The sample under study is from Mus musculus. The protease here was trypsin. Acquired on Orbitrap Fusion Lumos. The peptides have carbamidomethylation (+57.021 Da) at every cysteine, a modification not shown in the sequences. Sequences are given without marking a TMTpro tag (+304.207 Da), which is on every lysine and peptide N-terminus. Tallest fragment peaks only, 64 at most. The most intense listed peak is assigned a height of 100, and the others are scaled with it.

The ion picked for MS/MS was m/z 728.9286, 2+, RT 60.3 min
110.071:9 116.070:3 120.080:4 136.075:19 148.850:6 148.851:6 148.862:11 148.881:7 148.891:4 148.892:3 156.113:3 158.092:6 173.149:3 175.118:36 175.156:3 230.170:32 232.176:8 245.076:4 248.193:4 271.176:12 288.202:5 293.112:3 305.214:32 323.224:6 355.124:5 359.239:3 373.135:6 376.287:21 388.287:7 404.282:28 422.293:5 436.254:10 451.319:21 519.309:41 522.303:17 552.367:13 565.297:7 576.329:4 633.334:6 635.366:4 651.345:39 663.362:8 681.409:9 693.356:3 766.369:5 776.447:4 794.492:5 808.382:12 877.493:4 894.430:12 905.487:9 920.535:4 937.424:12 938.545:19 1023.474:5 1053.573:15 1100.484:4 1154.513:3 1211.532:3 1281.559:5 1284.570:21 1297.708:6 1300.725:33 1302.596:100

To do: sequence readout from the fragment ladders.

From precursor m/z 728.9286 and charge 2+, the neutral mass comes to 1455.843 Da.

y ladder, read from the C-terminal end, beginning with water plus a proton (19.018):
y1 451.319: +432.301 = K(+304.21)
y2 552.367: +101.048 = T
y3 681.409: +129.042 = E
y4 794.492: +113.083 = L/I
y6 938.545: +144.053 = a gap that may be G + S (this step gives no order)
y7 1053.573: +115.028 = tentatively D
The gap from the last y ion to the whole peptide (MH+) is 403.28, which corresponds to V with the terminal +304.21

b-ion ladder, read starting at the N-terminus, from a single proton (1.007):
b1 404.282: +403.275 = V with the terminal +304.21
b2 519.309: +115.027 = tentatively D
b3 576.329: +57.020 = G
b4 663.362: +87.033 = S
b5 776.447: +113.085 = L/I
b6 905.487: +129.040 = E
From the last b ion to the whole peptide (MH+, less water): 533.35 = a gap that may be K(+304.21) + T (this step gives no order)

What the steps support is V[gap 115.027]GSLETK; they leave the rest open. L stands for leucine or isoleucine, which have the same mass.

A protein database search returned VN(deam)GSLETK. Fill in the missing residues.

The gap of 115.027 is N(deam), calculated 115.027.
Calculated mass 1455.843 Da; observed 1455.843 Da.

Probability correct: 99%
Annotated peaks:
m/z 305.214: tag ion
m/z 376.287: a1
m/z 404.282: b1
m/z 451.319: y1
m/z 519.309: b2
m/z 552.367: y2
m/z 576.329: b3
m/z 635.366: a4
m/z 663.362: b4
m/z 681.409: y3
m/z 776.447: b5
m/z 794.492: y4
m/z 877.493: a6
m/z 905.487: b6
m/z 920.535: y6-H2O
m/z 938.545: y6
m/z 1053.573: y7